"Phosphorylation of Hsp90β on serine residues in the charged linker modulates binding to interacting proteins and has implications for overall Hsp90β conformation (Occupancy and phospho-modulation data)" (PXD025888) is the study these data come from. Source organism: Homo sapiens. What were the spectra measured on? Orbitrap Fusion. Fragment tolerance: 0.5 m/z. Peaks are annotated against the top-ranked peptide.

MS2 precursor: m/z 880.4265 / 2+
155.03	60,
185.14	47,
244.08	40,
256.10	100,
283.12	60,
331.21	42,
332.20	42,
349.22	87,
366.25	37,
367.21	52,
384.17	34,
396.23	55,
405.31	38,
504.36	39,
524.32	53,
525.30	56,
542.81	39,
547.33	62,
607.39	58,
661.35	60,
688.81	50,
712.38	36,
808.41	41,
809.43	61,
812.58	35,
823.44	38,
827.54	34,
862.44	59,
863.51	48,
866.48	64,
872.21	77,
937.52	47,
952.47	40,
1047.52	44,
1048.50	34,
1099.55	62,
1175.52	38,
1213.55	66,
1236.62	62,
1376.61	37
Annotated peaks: {"155.03": "y1 +K(+8)", "256.10": "y2 +T", "384.17": "y3 +Q", "547.33": "y4 +Y", "823.44": "y6 +FE", "952.47": "y7 +E", "1099.55": "y8 +F", "1236.62": "y9 +H", "812.58": "y12^2+ +MQQ", "396.23": "b3 +K(+8)MQ", "524.32": "b4 +Q", "661.35": "b5 +H", "808.41": "b6 +F", "937.52": "b7 +E", "542.81": "b8^2+ +F", "1213.55": "b9 +E", "1376.61": "b10 +Y", "688.81": "b10^2+"}
Top candidate: K(+8)MQQHFEFEYQTK(+8)
Confidence in the match: firm, 99%
Could also be: none close
Mods: a heavy SILAC label on K1 and a heavy SILAC label on K13
Precursor error: +0.8 ppm
Explained intensity: 46%
Bonds covered: 11 of 12
Protein: Asparagine synthetase [glutamine-hydrolyzing] (ASNS, P08243)
Species: Homo sapiens
Precursor neutral mass: 1758.838 Da
Stretches of unproven order: M2-Q3